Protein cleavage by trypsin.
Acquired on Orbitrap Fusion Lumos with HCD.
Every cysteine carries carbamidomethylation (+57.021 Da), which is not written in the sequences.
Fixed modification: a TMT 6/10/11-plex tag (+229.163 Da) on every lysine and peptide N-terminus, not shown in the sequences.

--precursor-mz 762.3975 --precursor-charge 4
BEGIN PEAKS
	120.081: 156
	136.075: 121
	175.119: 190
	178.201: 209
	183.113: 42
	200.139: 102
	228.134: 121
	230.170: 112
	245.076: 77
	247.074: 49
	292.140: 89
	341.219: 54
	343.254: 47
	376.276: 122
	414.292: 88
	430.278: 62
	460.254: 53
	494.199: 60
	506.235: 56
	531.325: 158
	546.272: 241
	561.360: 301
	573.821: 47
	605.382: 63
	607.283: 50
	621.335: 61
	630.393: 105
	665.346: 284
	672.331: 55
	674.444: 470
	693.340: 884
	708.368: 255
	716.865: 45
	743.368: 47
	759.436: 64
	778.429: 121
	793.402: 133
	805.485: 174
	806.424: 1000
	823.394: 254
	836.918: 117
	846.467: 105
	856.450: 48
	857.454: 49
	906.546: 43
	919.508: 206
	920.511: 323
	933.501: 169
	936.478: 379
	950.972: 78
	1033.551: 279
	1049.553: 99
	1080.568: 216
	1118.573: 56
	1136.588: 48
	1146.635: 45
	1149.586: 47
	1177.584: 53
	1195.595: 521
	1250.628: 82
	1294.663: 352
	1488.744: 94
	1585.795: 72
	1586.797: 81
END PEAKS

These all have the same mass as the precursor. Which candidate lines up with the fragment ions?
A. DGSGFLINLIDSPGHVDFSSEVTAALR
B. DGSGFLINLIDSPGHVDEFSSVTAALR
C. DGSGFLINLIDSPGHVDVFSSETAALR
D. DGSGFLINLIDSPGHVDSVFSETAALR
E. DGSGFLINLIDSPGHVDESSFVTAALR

Final answer: A, DGSGFLINLIDSPGHVDFSSEVTAALR. Matched fragment ions of the b and y series: 21 for A, 18 for B, 17 for C, 17 for D and 18 for E.

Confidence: confident
Identified fragments:
* 120.081 = imm. F
* 175.119 = y1
* 200.139 = internal-IN-CO
* 228.134 = internal-IN
* 230.170 = tag ion
* 292.140 = internal-PGH
* 341.219 = internal-LIN
* 430.278 = y4
* 506.235 = internal-PGHVD
* 531.325 = y5
* 546.272 = b4
* 630.393 = y6
* 665.346 = a5
* 693.340 = b5
* 759.436 = y7
* 778.429 = a6
* 793.402 = y15++
* 806.424 = b6
* 836.918 = y16++
* 846.467 = y8
* 919.508 = b7
* 933.501 = y9
* 950.972 = y18++
* 1033.551 = b8
* 1080.568 = y10
* 1146.635 = b9
* 1177.584 = y11-H2O
* 1195.595 = y11
* 1294.663 = y12
* 1488.744 = y14
* 1585.795 = y15
* 1586.797 = y15 13C